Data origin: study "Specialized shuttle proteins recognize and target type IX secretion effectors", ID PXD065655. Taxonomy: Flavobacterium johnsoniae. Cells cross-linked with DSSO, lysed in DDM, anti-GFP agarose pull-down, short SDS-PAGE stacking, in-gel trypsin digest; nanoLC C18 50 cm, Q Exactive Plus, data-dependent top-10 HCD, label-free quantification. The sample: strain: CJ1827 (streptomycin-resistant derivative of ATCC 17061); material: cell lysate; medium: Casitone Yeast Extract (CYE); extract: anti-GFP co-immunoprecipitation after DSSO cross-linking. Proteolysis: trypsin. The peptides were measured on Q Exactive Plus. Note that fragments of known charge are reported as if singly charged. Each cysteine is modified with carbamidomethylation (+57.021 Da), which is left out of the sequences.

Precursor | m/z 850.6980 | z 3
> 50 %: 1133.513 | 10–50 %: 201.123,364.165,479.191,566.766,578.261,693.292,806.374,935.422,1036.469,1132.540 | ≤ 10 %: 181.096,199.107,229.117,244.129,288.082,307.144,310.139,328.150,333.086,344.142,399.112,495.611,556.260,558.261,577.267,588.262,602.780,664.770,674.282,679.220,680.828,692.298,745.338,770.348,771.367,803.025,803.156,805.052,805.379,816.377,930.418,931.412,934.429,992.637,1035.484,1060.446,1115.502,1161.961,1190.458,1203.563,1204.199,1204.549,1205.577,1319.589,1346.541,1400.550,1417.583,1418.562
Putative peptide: VEDKSDAAN[+0.9840]ENGDAPTEIDVN[+0.9840]GCK - 60%; or VEDKSDAANEN[+0.9840]GDAPTEIDVN[+0.9840]GCK - 35%
The site of the modification is ambiguous.
Protein match: Conserved repeat domain protein (Fjoh_3952, A5FCV7)
Protein positions: 3069-3092
Species: Flavobacterium johnsoniae
Observed mass: 2549.072 Da
Labelled peaks, assuming the first: 181.096 [internal PT-H2O]; 199.107 [internal PT]; 201.123 [a2]; 229.117 [b2]; 244.129 [internal DK]; 307.144 [y2]; 310.139 [internal PTE-H2O]; 328.150 [internal PTE]; 333.086 [internal N[+0.9840]GC]; 344.142 [b3]; 364.165 [y3]; 479.191 [y4]; 556.260 [internal PTEID]; 558.261 [y10-H2O++]; 578.261 [y5]; 602.780 [y11++]; 664.770 [b13-H2O++]; 693.292 [y6]; 745.338 [b7]; 806.374 [y7]; 816.377 [b8]; 931.412 [b9]; 935.422 [y8]; 1036.469 [y9]; 1060.446 [b10]; 1115.502 [y10-H2O]; 1133.513 [y10]; 1204.549 [y11]; 1319.589 [y12]; 1346.541 [b13]; 1400.550 [b14-NH3]; 1417.583 [b14]